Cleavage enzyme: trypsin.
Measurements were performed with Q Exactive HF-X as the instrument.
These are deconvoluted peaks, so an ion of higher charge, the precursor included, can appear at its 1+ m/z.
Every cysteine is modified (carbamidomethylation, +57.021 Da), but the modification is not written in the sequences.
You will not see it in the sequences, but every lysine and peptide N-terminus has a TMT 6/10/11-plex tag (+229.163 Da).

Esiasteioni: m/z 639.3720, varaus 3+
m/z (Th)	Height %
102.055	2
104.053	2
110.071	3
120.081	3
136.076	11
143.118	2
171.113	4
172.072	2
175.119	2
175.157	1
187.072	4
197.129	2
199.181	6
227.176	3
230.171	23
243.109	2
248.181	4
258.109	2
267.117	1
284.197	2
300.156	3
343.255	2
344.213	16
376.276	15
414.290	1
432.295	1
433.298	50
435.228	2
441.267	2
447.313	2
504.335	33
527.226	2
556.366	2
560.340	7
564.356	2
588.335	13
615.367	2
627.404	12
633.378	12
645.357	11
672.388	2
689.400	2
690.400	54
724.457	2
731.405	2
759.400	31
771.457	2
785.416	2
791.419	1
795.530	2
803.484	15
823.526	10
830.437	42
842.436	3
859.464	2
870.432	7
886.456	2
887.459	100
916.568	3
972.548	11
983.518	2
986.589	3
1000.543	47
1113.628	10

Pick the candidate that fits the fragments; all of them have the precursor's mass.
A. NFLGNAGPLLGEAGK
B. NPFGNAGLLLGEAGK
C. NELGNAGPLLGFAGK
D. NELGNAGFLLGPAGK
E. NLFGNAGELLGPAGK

Candidate B.

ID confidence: 99%
Marked peaks: 102.055 is immonium E; 120.081 is immonium F; 143.118 is internal GL-CO; 171.113 is internal GL; 172.072 is internal GN; 187.072 is internal GE; 199.181 is internal LL-CO; 227.176 is internal LL; 230.171 is tag ion; 243.109 is internal GNA; 258.109 is internal GEA; 284.197 is internal GLL; 300.156 is internal LGE; 344.213 is b1+; 376.276 is y1+; 433.298 is y2+; 441.267 is b2+; 504.335 is y3+; 560.340 is a3+; 588.335 is b3+; 615.367 is y4-H2O+; 633.378 is y4+; 645.357 is b4+; 672.388 is y5-H2O+; 690.400 is y5+; 731.405 is a5+; 759.400 is b5+; 803.484 is y6+; 830.437 is b6+; 859.464 is a7+; 870.432 is b7-NH3+; 887.459 is b7+; 916.568 is y7+; 972.548 is a8+; 983.518 is b8-NH3+; 1000.543 is b8+; 1113.628 is b9+